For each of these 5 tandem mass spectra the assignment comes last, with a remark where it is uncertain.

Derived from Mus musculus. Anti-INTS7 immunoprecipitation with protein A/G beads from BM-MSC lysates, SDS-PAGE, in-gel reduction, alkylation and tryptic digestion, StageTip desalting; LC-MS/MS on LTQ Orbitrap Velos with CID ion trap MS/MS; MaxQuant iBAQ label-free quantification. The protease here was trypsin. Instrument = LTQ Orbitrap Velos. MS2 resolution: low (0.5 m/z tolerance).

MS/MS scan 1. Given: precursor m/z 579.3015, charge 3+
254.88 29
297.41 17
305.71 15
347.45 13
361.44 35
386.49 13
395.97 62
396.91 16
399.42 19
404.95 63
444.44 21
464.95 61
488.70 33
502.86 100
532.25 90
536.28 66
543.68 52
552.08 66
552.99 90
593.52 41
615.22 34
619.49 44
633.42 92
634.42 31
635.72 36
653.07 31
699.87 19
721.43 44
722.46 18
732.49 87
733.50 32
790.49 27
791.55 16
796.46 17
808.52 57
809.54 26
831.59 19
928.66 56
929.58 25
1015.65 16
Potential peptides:
1. RELHGQSPVVTPC[+71.0371]NK | moderate, 70%
2. none of these | very weak, 30%
Peak labels: 297.41 [b5 2+] | 361.44 [b6 2+] | 399.42 [b3] | 404.95 [b7 2+] | 444.44 [b8-H2O 2+] | 464.95 [y8 2+] | 502.86 [b9 2+] | 532.25 [y4] | 536.28 [b4] | 593.52 [b5] | 633.42 [y5] | 634.42 [y5 isotope] | 721.43 [b6] | 722.46 [b6 isotope] | 732.49 [y6] | 733.50 [y6 isotope] | 790.49 [y14 2+ or b7-H2O] | 808.52 [b7] | 809.54 [b7 isotope] | 831.59 [y7] | 928.66 [y8] | 929.58 [y8 isotope] | 1015.65 [y9]

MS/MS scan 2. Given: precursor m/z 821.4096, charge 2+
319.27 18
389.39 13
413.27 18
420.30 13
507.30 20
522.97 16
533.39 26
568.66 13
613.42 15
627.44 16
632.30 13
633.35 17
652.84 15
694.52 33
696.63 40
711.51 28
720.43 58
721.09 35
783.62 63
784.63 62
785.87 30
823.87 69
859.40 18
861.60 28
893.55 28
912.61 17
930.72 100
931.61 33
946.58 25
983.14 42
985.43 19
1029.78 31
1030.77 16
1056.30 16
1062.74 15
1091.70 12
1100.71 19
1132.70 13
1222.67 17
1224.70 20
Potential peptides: unidentified

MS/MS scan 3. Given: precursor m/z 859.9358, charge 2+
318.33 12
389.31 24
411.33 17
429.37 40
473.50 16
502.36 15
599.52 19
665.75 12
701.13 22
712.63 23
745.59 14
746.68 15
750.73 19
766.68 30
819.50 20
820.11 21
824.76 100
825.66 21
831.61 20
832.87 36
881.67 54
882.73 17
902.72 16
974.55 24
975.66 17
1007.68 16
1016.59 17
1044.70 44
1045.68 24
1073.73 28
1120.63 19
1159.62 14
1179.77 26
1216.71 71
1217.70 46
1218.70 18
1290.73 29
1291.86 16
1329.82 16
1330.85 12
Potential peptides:
1. KD[+14.0157]C[+57.0215]EVVMMIGLPGAGK | very weak, 20%
2. KDC[+57.0215]E[+14.0157]VVMMIGLPGAGK | very weak, 10%
3. K[+14.0157]DC[+57.0215]EVVMMIGLPGAGK | very weak, 5%
4. none of these | moderate, 65%
The peaks do not settle the modification site.
Peak labels under the best match: 411.33 [y5-H2O] | 429.37 [y5] | 599.52 [y7] | 712.63 [y8] | 745.59 [b6] | 974.55 [y10] | 975.66 [y10 isotope] | 1007.68 [b8] | 1073.73 [y11] | 1120.63 [b9] | 1159.62 [b10-H2O] | 1290.73 [b11] | 1291.86 [b11 isotope]

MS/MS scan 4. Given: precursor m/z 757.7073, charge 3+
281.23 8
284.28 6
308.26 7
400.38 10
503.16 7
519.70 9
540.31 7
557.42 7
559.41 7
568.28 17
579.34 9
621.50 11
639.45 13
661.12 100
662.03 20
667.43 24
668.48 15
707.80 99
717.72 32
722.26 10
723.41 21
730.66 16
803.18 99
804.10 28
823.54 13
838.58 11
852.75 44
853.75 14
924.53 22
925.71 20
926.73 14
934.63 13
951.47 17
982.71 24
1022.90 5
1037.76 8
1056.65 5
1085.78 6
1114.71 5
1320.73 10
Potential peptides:
1. C[+47.9847]RLFVGNLPADITEDEFKR | strong, 85%
2. none of these | very weak, 15%
Peak labels: 308.26 [b2] | 519.70 [y8 2+] | 540.31 [a4] | 568.28 [b4] | 579.34 [y4] | 639.45 [a5] | 661.12 [y11 2+] | 667.43 [b5] | 707.80 [y18 3+] | 717.72 [y12 2+] | 803.18 [y14 2+] | 823.54 [y6] | 852.75 [y15 2+] | 924.53 [y7] | 934.63 [b8-NH3] | 951.47 [b8] | 982.71 [y17 2+] | 1037.76 [y8] | 1320.73 [y11]

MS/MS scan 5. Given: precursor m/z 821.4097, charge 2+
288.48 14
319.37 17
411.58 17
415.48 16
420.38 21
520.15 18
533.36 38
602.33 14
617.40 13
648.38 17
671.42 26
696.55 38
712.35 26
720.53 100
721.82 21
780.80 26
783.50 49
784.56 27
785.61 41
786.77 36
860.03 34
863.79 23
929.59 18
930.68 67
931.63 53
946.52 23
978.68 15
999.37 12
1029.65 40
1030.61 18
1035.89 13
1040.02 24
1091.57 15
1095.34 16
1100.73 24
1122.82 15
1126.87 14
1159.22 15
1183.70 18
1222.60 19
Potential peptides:
1. DSPVE[+14.0157]AVFSYLTGSR | moderate, 80%
2. D[+14.0157]SPVEAVFSYLTGSR | very weak, 5%
3. none of these | very weak, 15%
The peaks do not settle the modification site.
Peak labels under the best match: 319.37 [y3] | 420.38 [y4] | 533.36 [y5] | 696.55 [y6] | 712.35 [b7] | 720.53 [y13 2+] | 783.50 [y7] | 784.56 [y7 isotope] | 930.68 [y8] | 946.52 [b9] | 1029.65 [y9] | 1030.61 [y9 isotope] | 1091.57 [b10-H2O] | 1100.73 [y10] | 1222.60 [b11]